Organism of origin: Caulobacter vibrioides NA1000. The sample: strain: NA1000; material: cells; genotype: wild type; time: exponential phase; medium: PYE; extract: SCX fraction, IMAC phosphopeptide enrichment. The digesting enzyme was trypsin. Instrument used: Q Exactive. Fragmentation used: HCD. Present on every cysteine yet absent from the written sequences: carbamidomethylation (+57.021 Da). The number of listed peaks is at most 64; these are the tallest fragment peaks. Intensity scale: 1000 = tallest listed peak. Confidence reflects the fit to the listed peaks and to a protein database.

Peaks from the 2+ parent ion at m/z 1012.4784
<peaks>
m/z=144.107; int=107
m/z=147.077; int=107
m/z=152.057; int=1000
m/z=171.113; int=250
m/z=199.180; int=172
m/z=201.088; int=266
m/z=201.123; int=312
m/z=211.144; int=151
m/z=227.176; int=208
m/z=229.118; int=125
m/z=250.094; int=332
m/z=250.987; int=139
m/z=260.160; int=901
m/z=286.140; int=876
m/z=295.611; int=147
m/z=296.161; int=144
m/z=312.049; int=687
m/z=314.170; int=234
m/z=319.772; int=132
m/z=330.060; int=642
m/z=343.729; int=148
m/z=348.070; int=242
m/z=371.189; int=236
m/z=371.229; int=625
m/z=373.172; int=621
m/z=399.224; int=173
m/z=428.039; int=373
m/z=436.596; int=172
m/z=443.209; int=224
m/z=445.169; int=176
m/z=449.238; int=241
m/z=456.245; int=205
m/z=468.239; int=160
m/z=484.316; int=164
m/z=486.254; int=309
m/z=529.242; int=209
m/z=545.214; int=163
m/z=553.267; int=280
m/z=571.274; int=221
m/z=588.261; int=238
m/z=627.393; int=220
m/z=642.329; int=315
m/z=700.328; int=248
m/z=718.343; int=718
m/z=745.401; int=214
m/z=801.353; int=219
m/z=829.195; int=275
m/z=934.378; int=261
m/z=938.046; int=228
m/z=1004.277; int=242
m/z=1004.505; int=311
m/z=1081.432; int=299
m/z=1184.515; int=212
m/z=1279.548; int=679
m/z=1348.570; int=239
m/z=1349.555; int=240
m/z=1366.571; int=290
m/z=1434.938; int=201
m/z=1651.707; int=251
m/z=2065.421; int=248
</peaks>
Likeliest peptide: EAIEQFGSSDSGASLGDILGA
Match probability: 99%
Runners-up: none
Chemical formula: C85H134N22O35 | Monoisotopic mass: 2022.9382 Da | Matched intensity: 38% | Species: Caulobacter vibrioides | Measured neutral mass: 2022.942 Da | Cleavage: one end was not made by the enzyme | Residues whose order the peaks leave open: E1-A2, G7-A13, L15-D17, G20-A21
Peaks accounted for: 260.160 = y3, 286.140 = int. LGD, 718.343 = b6, 1279.548 = b13, 373.172 = int. SLGD, 1366.571 = b14, 553.267 = b5-18, 201.088 = b2, 1651.707 = b17, 700.328 = b6-18, 1349.555 = b14-17, 1348.570 = b14-18, 314.170 = b3, 443.209 = b4, 571.274 = b5, 745.401 = y8, 399.224 = int. LGDI, 296.161 = b3-18, 147.077 = y2